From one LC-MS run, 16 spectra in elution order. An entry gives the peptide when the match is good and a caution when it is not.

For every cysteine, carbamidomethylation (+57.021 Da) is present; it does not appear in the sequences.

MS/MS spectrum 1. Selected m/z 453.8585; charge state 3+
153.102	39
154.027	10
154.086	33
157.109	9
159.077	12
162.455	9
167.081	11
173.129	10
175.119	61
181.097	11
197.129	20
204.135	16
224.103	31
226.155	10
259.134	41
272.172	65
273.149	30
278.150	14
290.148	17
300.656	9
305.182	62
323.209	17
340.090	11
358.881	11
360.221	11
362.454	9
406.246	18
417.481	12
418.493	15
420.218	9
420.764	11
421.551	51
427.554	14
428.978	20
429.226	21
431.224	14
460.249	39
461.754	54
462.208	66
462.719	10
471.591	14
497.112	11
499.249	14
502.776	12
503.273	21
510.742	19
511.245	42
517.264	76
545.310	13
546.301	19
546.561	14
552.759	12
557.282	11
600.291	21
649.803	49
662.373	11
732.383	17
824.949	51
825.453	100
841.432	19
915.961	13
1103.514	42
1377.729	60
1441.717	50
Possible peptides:
  GTT(ph)PPKT(ph)PDTGK [90%]
  GT(ph)TPPKT(ph)PDTGK [5%]
The doubt is over which residue is modified.
Molecular formula: C51H88N14O25P2 | Precursor error: +1.2 ppm
Identified fragments for the leading candidate: 204.14 = y2, 305.18 = y3, 517.26 = y5, 259.13 = y5++, 510.74 = y9++, 159.08 = b2, 340.09 = b3, 499.25 = y5-H2O, 600.29 = y6-H3PO4, 300.66 = y6-H3PO4++, 825.45 = y8-H3PO4, 461.75 = y9-H3PO4++, 1103.51 = y10-H3PO4, 323.21 = internal PPK

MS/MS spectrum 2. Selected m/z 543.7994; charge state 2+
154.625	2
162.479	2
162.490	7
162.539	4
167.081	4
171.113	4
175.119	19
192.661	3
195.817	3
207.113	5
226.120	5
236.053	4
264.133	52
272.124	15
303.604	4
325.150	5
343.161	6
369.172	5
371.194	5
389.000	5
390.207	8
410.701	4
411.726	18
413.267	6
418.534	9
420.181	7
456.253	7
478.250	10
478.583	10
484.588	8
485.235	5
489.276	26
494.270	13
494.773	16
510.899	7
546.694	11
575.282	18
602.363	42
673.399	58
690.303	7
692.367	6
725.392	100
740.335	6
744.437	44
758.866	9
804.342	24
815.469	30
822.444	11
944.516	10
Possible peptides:
  AAEAAALVSQR [99%]
Molecular formula: C45H79N15O16 | Precursor error: +1.2 ppm
Identified fragments: 175.12 = y1, 390.21 = y3, 489.28 = y4, 602.36 = y5, 673.40 = y6, 744.44 = y7, 815.47 = y8, 944.52 = y9, 272.12 = b3, 343.16 = b4, 485.24 = b6, 325.15 = b4-H2O

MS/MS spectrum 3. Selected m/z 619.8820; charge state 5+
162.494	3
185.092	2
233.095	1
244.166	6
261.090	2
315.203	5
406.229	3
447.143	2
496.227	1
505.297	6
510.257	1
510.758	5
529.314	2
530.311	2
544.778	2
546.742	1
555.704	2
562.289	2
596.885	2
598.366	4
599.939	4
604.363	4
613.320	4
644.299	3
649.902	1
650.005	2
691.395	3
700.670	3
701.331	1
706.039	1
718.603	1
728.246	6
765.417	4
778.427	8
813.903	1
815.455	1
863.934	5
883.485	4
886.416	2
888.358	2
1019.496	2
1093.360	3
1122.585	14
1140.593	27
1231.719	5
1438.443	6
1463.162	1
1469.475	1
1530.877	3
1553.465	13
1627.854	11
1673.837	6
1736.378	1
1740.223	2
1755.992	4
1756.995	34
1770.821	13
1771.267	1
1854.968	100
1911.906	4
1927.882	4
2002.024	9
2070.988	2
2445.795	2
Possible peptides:
  DSRHDS(ph)DAEDDDDVKKPALQSSVVATSK [80%]
  DS(ph)RHDSDAEDDDDVKKPALQSSVVATSK [10%]
The doubt is over which residue is modified.
Identified fragments for the leading candidate: 406.23 = y4, 505.30 = y5, 604.36 = y6, 691.40 = y7, 778.43 = y8, 496.23 = b4, 447.14 = b7++, 1093.36 = b9, 1438.44 = b12, 1553.47 = b13, 555.70 = b10-H3PO4++, 728.25 = b13-H3PO4++

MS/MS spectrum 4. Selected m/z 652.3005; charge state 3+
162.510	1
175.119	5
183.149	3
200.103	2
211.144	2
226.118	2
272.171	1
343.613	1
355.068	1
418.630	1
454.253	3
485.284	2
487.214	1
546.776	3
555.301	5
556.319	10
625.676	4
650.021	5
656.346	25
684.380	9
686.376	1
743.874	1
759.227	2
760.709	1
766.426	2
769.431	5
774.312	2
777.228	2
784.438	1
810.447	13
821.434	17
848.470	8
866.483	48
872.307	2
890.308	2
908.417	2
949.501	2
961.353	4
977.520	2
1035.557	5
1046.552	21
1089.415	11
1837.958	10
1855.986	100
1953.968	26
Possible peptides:
  KS(ph)SM(ox)CSLAQPLTTAAHR [60%]
  KSS(ph)M(ox)CSLAQPLTTAAHR [30%]
  KSSM(ox)CS(ph)LAQPLTTAAHR [5%]
The doubt is over which residue is modified.
Identified fragments for the leading candidate: 175.12 = y1, 454.25 = y4, 555.30 = y5, 656.35 = y6, 769.43 = y7, 866.48 = y8, 777.23 = b6, 890.31 = b7, 961.35 = b8, 1089.42 = b9, 848.47 = y8-H2O, 977.52 = y9-NH3, 759.23 = b6-H2O, 872.31 = b7-H2O

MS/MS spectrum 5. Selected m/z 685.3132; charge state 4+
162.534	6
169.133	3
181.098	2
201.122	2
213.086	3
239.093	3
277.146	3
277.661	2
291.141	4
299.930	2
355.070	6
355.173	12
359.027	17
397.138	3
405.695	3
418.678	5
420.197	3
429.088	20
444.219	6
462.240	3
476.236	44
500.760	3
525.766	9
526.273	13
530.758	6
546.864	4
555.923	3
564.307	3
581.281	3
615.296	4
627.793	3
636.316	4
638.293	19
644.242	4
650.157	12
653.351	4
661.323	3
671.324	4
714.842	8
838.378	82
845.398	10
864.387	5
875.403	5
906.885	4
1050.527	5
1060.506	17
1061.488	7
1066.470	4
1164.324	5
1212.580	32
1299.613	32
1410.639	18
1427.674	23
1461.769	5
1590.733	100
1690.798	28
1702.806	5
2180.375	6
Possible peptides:
  ARTDHGAEIVYQSPDISMDGS(ph)PRR [95%]
Molecular formula: C110H177N36O42PS | Precursor error: -1.5 ppm
Identified fragments: 444.22 = b4, 581.28 = b5, 291.14 = b5++, 638.29 = b6, 355.17 = b7++, 838.38 = b8, 476.24 = b9++, 1050.53 = b10, 525.77 = b10++, 671.32 = b12++, 714.84 = b13++, 277.66 = y5-H3PO4++, 500.76 = y9-H3PO4++, 1212.58 = y11-H3PO4, 1299.61 = y12-H3PO4, 1427.67 = y13-H3PO4, 1590.73 = y14-H3PO4, 845.40 = y15-H3PO4++, 201.12 = internal IS, 213.09 = internal PD

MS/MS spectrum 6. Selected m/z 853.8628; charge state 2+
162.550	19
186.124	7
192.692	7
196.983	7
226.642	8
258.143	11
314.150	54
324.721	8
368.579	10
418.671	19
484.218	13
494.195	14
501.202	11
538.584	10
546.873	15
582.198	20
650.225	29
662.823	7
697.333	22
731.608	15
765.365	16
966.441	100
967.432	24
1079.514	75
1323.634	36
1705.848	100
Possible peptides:
  ESS(ph)PFINSSTSDVEK [70%]
  ES(ph)SPFINSSTSDVEK [20%]
The doubt is over which residue is modified.
Identified fragments for the leading candidate: 765.37 = y7, 966.44 = y9, 1079.51 = y10, 1323.63 = y12, 258.14 = y2-H2O

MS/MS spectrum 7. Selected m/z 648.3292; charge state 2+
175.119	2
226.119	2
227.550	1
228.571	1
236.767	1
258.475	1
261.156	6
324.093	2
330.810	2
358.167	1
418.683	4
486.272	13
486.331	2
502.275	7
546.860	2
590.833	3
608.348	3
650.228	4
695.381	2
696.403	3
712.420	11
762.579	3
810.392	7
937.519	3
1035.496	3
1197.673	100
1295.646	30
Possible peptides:
  RYS(ph)LPLPQGGK [90%]
Molecular formula: C55H91N16O18P | Precursor error: +0.3 ppm
Identified fragments: 261.16 = y3, 486.27 = y5, 696.40 = y7, 810.39 = b6, 1035.50 = b8, 502.28 = b4-H3PO4, 712.42 = b6-H3PO4, 937.52 = b8-H3PO4, 1295.65 = prec

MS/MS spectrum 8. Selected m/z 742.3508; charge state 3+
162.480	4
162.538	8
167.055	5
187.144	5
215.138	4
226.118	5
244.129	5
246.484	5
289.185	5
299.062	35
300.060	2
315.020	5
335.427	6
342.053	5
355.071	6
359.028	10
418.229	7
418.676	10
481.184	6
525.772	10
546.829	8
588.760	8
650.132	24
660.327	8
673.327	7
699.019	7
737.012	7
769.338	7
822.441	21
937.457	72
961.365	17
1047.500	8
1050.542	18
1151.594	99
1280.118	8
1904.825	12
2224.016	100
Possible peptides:
  MDKNNDDQITLDEFKEAAK [90%]
Molecular formula: C93H149N25O36S | Precursor error: -0.5 ppm
Identified fragments: 289.19 = y3, 418.23 = y4, 822.44 = y7, 937.46 = y8, 1050.54 = y9, 525.77 = y9++, 1151.59 = y10, 660.33 = y17+++, 1047.50 = y18++, 961.37 = b8, 481.18 = b8++, 187.14 = internal IT-CO, 215.14 = internal IT, 244.13 = internal DK

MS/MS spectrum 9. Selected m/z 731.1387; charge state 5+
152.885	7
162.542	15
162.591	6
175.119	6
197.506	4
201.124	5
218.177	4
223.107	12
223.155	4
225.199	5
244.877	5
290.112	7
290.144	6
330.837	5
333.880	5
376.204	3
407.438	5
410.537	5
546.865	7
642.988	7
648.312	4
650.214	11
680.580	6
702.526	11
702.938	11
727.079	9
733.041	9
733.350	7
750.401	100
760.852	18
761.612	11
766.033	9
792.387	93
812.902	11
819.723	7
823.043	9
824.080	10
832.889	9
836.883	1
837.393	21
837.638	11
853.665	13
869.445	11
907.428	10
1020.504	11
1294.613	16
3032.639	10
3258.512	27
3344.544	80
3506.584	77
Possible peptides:
  GSYSSQHSHLGSELRPLQS(ph)PEHHIDPIYEDR [35%]
  GSYSSQHS(ph)HLGSELRPLQSPEHHIDPIYEDR [15%]
  GS(ph)YSSQHSHLGSELRPLQSPEHHIDPIYEDR [10%]
  GSYSS(ph)QHSHLGSELRPLQSPEHHIDPIYEDR [10%]
The doubt is over which residue is modified.
Identified fragments for the leading candidate: 175.12 = y1, 290.14 = y2, 792.39 = y6, 907.43 = y7, 1020.50 = y8, 1294.61 = y10, 760.85 = y12++, 3344.54 = y28, 290.11 = b3-H2O

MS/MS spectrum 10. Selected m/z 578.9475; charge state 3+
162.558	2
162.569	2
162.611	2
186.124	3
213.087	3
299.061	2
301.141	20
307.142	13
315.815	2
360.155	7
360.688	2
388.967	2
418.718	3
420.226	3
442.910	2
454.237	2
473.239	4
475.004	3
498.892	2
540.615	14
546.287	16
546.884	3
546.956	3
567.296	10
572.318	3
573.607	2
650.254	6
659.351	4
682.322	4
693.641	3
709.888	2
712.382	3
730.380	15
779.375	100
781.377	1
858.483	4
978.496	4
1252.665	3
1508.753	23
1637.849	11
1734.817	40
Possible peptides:
  KGS(ph)FGLSAKPDFLCK [60%]
  KGSFGLS(ph)AKPDFLCK [40%]
The doubt is over which residue is modified.
Identified fragments for the leading candidate: 307.14 = y2, 420.23 = y3, 567.30 = y4, 682.32 = y5, 779.38 = y6, 454.24 = y7++, 978.50 = y8, 186.12 = b2, 1508.75 = y14-H3PO4, 572.32 = b6-H3PO4, 659.35 = b7-H3PO4, 730.38 = b8-H3PO4, 858.48 = b9-H3PO4, 546.29 = prec-H3PO4+++, 1734.82 = prec, 213.09 = internal PD, 360.16 = internal PDF, 473.24 = internal PDFL

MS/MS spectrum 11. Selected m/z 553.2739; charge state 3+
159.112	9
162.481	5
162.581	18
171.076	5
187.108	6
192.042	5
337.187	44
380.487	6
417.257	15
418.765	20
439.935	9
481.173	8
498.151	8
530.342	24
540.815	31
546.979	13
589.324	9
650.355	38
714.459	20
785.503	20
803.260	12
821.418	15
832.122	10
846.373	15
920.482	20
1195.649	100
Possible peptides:
  (pyro)-QAS(ph)LDSHAAALLNRK [70%]
  (pyro)-QASLDS(ph)HAAALLNRK [20%]
The doubt is over which residue is modified.
Identified fragments for the leading candidate: 417.26 = y3, 530.34 = y4, 714.46 = y6, 785.50 = y7, 540.82 = y10++, 1195.65 = y11, 589.32 = y11-H2O++, 846.37 = b9-H3PO4

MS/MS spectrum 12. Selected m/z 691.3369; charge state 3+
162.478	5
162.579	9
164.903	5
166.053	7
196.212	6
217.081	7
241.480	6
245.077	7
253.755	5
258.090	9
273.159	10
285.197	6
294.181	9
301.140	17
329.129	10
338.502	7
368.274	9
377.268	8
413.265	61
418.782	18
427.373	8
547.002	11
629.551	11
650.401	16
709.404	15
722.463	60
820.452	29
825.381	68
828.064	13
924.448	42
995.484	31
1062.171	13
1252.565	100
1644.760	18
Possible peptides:
  KLS(ph)LLGQPCAVCLEEFK [90%]
Molecular formula: C88H147N22O29PS2 | Precursor error: +0.3 ppm
Identified fragments: 294.18 = y2, 825.38 = y6, 924.45 = y7, 995.48 = y8, 1252.57 = y10, 258.09 = internal PC, 329.13 = internal PCA

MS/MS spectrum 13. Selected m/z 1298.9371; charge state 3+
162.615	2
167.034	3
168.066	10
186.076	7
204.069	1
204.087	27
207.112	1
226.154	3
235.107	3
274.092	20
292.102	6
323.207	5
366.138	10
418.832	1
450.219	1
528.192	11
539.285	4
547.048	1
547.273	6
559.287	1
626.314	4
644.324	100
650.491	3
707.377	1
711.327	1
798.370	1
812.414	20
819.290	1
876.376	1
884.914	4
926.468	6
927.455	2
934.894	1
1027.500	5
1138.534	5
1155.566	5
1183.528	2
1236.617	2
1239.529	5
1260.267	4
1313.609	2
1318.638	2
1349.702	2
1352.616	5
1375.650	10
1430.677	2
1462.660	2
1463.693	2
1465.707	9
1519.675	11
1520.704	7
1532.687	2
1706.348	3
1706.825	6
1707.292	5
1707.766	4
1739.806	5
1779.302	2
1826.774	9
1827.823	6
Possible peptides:
  AYLGPGSTS(ph)PVELITNSTSISGYGSGYQTNPAPPKSES [60%]
  AYLGPGS(ph)TSPVELITNSTSISGYGSGYQTNPAPPKSES [15%]
  AYLGPGST(ph)SPVELITNSTSISGYGSGYQTNPAPPKSES [10%]
The doubt is over which residue is modified.
Identified fragments for the leading candidate: 450.22 = y4, 547.27 = y5, 644.32 = y6, 812.41 = y8, 926.47 = y9, 1027.50 = y10, 1155.57 = y11, 1318.64 = y12, 1375.65 = y13, 1739.81 = y17, 235.11 = b2, 559.29 = b6, 1239.53 = b12, 1352.62 = b13, 1465.71 = b14, 626.31 = y6-H2O, 1138.53 = y11-NH3, 207.11 = a2, 226.15 = internal PK, 323.21 = internal PPK, 539.29 = internal PPKSE

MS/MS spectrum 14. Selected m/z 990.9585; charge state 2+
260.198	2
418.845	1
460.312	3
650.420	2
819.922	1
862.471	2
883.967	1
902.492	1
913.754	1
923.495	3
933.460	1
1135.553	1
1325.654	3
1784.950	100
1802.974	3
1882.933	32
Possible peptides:
  LS(ph)LGGERLDFS(ph)ADSLLK [55%]
Identified fragments: 260.20 = y2, 460.31 = y4, 862.47 = y8-H3PO4, 923.50 = b9-H3PO4

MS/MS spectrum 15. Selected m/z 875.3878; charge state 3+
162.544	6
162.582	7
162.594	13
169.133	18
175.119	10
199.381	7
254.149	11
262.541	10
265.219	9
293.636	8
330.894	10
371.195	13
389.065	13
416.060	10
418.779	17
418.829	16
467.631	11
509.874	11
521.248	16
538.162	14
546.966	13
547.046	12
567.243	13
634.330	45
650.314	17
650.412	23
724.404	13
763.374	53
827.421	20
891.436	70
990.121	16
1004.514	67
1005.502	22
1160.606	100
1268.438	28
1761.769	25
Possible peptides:
  DGVS(ph)PEADDTSNPVGVLQELAM(ox)QR [80%]
  DGVSPEADDTS(ph)NPVGVLQELAM(ox)QR [5%]
The doubt is over which residue is modified.
Identified fragments for the leading candidate: 175.12 = y1, 521.25 = y4, 634.33 = y5, 763.37 = y6, 891.44 = y7, 1004.51 = y8, 1160.61 = y10, 1268.44 = b12, 567.24 = b6-H3PO4, 254.15 = internal PVG

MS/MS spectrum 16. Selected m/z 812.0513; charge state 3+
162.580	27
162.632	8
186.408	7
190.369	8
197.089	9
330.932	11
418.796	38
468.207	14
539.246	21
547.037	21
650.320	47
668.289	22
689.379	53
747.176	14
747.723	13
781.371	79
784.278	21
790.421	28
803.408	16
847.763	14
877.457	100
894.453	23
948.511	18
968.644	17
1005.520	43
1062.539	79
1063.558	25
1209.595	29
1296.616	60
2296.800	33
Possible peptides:
  S(ph)TSDLAELLQSFGGASTGGDVLTK [40%]
  STS(ph)DLAELLQSFGGASTGGDVLTK [30%]
  ST(ph)SDLAELLQSFGGASTGGDVLTK [15%]
The doubt is over which residue is modified.
Identified fragments for the leading candidate: 689.38 = y7, 790.42 = y8, 877.46 = y9, 948.51 = y10, 1005.52 = y11, 1062.54 = y12, 1209.60 = y13, 784.28 = b7

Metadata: The sample was obtained from Carassius carassius. The study asks how protein phosphorylation in the brain and liver of the anoxia-tolerant crucian carp changes during anoxia and reoxygenation. Fish were kept 5 days in normoxia, 5 days in anoxia, or 5 days in anoxia followed by 1 day of reoxygenation, and phosphopeptides were quantified label-free. This deposit holds only brain runs. Digestion: trypsin. Instrument = Q Exactive.